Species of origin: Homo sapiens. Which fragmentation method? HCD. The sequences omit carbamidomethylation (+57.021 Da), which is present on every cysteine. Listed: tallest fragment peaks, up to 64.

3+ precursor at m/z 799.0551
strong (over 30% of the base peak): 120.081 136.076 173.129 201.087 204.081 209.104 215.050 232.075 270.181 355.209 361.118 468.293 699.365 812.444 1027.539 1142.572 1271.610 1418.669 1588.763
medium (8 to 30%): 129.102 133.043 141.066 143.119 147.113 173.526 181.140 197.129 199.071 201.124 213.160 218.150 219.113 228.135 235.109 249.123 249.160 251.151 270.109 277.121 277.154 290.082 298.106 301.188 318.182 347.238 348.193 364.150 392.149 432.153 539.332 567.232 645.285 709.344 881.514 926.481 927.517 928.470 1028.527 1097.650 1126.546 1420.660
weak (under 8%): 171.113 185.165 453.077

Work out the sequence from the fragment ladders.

The precursor ion (m/z 799.0551, charge 3+) has a neutral mass of 2394.143 Da.

y fragments, read from the C-terminus, starting with one water and one proton (19.018):
y1 147.113: +128.095 = K
y2 218.150: +71.037 = A
y3 355.209: +137.059 = H
y4 468.293: +113.084 = L/I
y5 539.332: +71.039 = A
y6 699.365: +160.033 = C(+57.02)
y7 812.444: +113.079 = L/I
y8 926.481: +114.037 = N
y9 1027.539: +101.058 = T
y10 1142.572: +115.033 = D
y11 1271.610: +129.038 = E
y12 1418.669: +147.059 = F
y14 1588.763: +170.094 = a gap, perhaps A + V, or G + L/I
Remaining mass between the last y ion and MH+: 806.39 = residues not identified by this step

Reading from the N-terminal end, the b series starts at a proton (1.007):
b2 232.075: +231.068 = a gap, perhaps A + C(+57.02)
b3 361.118: +129.043 = E
b4 432.153: +71.035 = A

From b 432.153, y 1588.763 and the neutral mass: 375.24 = residues not identified by this step

The steps fix [gap 231.068]EA[gap 375.24][gap 170.094]FEDTNLCALHAK, where a mass stands for residues that they leave open. L stands for leucine or isoleucine, which have the same mass.

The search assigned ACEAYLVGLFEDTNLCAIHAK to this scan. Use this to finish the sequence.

231.068 Da is AC(+57.02), whose residues add up to 231.068.
375.24 Da is YLV, whose residues add up to 375.216.
170.094 Da is GL, whose residues add up to 170.106.
Whole peptide: calculated 2394.135 Da, measured 2394.143.

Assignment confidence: high
Peak assignments:
imm F: 120.08
y1-H2O: 129.10
imm C(cam): 133.04
imm Y: 136.08
internal GL-CO: 143.12
y1: 147.11
internal GL: 171.11
internal LV-CO: 185.17
internal EA: 201.09
y2-NH3: 201.12
a2: 204.08
internal HA: 209.10
internal LV: 213.16
y2: 218.15
internal NL: 228.14
b2: 232.08
internal AY: 235.11
internal FE-CO: 249.12
internal YL-CO: 249.16
internal IH: 251.15
internal LVG: 270.18
internal FE: 277.12
internal YL: 277.15
internal CE: 290.08
internal GLF: 318.18
internal AYL: 348.19
y3: 355.21
b3: 361.12
internal EAY: 364.15
b4: 432.15
y4: 468.29
y5: 539.33
y6: 699.37
y7: 812.44
y8: 926.48
y9: 1027.54
y10: 1142.57
y11: 1271.61
y12: 1418.67
y14: 1588.76